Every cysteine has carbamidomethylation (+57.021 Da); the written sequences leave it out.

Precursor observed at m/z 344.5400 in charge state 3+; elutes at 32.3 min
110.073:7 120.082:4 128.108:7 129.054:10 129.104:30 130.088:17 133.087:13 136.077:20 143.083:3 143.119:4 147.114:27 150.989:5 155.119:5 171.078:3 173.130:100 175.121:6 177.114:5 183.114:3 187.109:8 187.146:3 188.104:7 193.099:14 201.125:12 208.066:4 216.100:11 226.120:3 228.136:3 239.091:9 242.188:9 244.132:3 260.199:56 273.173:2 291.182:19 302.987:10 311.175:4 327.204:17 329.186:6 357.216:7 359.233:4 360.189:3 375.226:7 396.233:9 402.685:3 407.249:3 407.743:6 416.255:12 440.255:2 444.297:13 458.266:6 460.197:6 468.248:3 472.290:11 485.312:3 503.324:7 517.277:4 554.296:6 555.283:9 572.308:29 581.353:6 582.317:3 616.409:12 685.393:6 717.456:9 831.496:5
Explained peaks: 147.11 = y(1) +K; 260.20 = y(2) +I; 375.23 = y(3) +D; 503.32 = y(4) +K; 616.41 = y(5) +L; 717.46 = y(6) +T; 359.23 = y(6)^2; 831.50 = y(7) +N; 416.26 = y(7)^2; 201.13 = b(2) +SI; 129.10 = y(1)-18; 130.09 = y(1)-17; 242.19 = y(2)-18; 357.22 = y(3)-18; 485.31 = y(4)-18; 407.25 = y(7)-18^2; 407.74 = y(7)-17^2; 183.11 = b(2)-18; 173.13 = a(2); 188.10 = internal-NT-28; 216.10 = internal-NT; 228.14 = internal-IN; 244.13 = internal-KD; 311.18 = internal-INT-18; 329.19 = internal-INT; 458.27 = internal-TLKD
Best match: SINTLKDIK, 0.90
Modifications: none
Calculated mass: 1030.6023 Da
Precursor mass error: -4.0 ppm
Share of listed intensity explained: 56%
Bond coverage: 7 of 8
Order not shown by the fragments: S1-I2

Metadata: The sample was obtained from Homo sapiens. Enzyme used for proteolysis: trypsin. Fragmentation type: HCD.